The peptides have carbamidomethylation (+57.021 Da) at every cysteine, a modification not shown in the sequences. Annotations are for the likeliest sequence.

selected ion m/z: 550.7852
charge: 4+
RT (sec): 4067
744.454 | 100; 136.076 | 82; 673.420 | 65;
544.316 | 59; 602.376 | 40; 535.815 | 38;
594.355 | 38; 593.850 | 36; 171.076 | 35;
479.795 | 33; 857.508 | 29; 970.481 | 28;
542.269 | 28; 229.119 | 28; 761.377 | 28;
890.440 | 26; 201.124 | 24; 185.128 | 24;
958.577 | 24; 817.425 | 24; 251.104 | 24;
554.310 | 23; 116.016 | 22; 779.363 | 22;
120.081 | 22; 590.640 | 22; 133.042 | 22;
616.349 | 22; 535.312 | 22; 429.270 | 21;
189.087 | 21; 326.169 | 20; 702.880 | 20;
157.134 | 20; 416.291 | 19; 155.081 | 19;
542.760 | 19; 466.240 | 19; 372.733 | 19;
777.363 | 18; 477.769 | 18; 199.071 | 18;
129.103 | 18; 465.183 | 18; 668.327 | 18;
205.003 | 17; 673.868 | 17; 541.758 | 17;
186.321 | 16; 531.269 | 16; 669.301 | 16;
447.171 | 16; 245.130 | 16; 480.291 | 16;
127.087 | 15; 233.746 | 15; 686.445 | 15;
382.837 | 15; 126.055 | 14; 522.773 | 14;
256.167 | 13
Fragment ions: 416.29 = y3; 602.38 = y4; 673.42 = y5; 744.45 = y6; 372.73 = y6²⁺; 429.27 = y7²⁺; 958.58 = y8; 479.80 = y8²⁺; 544.32 = y9²⁺; 593.85 = y10²⁺; 673.87 = y11²⁺; 590.64 = y15³⁺; 129.10 = y1-H2O; 535.31 = y9-H2O²⁺; 199.07 = b2-H2O; 779.36 = b7-H2O; 189.09 = a2; 256.17 = internal-IAA; 133.04 = immonium C(cam); 594.36 = y10²⁺+i
Top hit: ESTIHTQGCVETIAAWLRK
Confidence: very high, 99%
PTMs: only the fixed ones | Precursor error: +0.5 ppm | Matched intensity: 41% | Observed mass: 2199.112 Da | Order taken from the database: E1-I4, H5-G8, L17-K19

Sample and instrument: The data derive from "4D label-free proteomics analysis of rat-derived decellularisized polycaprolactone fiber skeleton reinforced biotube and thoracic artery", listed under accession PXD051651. The sample derives from Rattus norvegicus. Decellularized scaffolds trypsin-digested; peptides separated on EASY-nLC 1000 nano-UHPLC, NSI ionization, analysed label-free (4D) on Orbitrap Exploris 480. Experimental condition: material: decellularized polycaprolactone fiber reinforced biotube. For digestion, trypsin was used. Ion dissociation was performed by HCD.